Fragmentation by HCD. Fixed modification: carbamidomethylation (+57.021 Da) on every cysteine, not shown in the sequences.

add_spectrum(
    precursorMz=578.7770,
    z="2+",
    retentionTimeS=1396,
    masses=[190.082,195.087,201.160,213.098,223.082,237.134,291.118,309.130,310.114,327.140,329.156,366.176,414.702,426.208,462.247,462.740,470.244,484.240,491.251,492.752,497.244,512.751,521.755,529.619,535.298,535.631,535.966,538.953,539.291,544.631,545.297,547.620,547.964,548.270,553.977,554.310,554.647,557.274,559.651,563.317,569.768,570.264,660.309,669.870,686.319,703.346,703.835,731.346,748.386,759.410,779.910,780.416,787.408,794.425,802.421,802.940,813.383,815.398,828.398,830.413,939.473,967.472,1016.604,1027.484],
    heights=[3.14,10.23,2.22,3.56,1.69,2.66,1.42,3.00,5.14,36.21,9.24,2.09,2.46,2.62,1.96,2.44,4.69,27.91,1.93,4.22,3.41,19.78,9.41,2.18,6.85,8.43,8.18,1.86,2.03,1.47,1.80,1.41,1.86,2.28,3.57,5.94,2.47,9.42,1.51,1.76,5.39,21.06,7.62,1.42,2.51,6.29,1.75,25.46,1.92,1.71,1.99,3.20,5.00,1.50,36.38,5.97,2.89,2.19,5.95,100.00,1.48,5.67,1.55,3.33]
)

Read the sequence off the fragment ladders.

Given a precursor m/z of 578.7770 and a charge of 2+, the neutral mass equals 1155.539 Da.

y series, read from the C-terminus, starting from water plus a proton (19.018):
y2 190.082: +171.064 = a gap consistent with G + N
y3 327.140: +137.058 = H
y ion 828.398: +501.258 = a stretch that the mass alone does not identify
Last y -> MH+ (whole peptide): 328.15 = a stretch that the mass alone does not identify

b fragments, read from the N-terminus, starting with one proton (1.007):
b ion 329.156: +328.149 = a stretch that the mass alone does not identify
b ion 426.208: +97.052 = P
b ion 497.244: +71.036 = A
b ion 660.309: +163.065 = Y
b ion 731.346: +71.037 = A
b ion 830.413: +99.067 = V
b ion 967.472: +137.059 = H
Taking water and the last b ion from MH+ leaves 171.06 = a gap consistent with G + N

Together the steps give [328.149 Da]PAYAVH[171.064 Da], with each open stretch written as its mass.

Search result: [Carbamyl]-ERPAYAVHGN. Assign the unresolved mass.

The gap of 328.149 is [Carbamyl]-ER, calculated 328.150.
The gap of 171.064 is GN, calculated 171.064.
The whole peptide comes to 1155.542 Da, against 1155.539 measured.

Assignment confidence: confident, 99%
Fragment annotation:
* 190.082 = y2
* 195.087 = internal HG
* 237.134 = internal VH
* 309.130 = y3-H2O
* 310.114 = y3-NH3
* 327.140 = y3
* 329.156 = b2
* 366.176 = b6²⁺
* 414.702 = y8²⁺
* 426.208 = b3
* 484.240 = b8²⁺
* 492.752 = y9²⁺
* 497.244 = b4
* 512.751 = b9²⁺
* 569.768 = precursor-H2O²⁺
* 570.264 = precursor-NH3²⁺
* 660.309 = b5
* 703.346 = a6
* 731.346 = b6
* 802.421 = a7
* 813.383 = b7-NH3
* 828.398 = y8
* 830.413 = b7
* 939.473 = a8
* 967.472 = b8